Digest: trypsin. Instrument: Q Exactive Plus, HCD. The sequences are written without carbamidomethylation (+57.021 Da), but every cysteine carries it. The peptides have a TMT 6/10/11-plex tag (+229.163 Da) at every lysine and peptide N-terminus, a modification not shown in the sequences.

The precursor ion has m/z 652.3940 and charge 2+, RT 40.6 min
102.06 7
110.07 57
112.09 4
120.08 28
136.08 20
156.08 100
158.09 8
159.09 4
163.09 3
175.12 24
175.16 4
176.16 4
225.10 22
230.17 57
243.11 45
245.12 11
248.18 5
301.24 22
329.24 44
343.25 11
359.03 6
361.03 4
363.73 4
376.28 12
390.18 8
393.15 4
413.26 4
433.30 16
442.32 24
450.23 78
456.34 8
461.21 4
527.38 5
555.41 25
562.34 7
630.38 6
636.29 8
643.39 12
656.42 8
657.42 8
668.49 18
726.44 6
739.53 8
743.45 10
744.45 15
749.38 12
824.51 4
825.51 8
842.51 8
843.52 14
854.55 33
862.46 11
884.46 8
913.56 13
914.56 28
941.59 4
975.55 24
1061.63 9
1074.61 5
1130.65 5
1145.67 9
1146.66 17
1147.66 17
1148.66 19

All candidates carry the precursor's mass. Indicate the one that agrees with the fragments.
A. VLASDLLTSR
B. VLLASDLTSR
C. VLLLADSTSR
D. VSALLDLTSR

Option C. Totals of matched b and y ions: 6 for A, 8 for B, 13 for C and 4 for D.

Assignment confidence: 0.99
Identified fragments: y_4+ = 450.23; intact tag = 230.17; b_1+ = 329.24; b_6+ = 854.55; b_3+ = 555.41; b_2+ = 442.32; y_1+ = 175.12; y_9+ = 975.55; a_1+ = 301.24; b_4+ = 668.49; y_7+ = 749.38; parent-H2O++ = 643.39; y_8+ = 862.46; y_2-NH3+ = 245.12; y_6+ = 636.29; y_1-NH3+ = 158.09; b_5+ = 739.53; imm(R-NH3) = 112.09; b_7+ = 941.59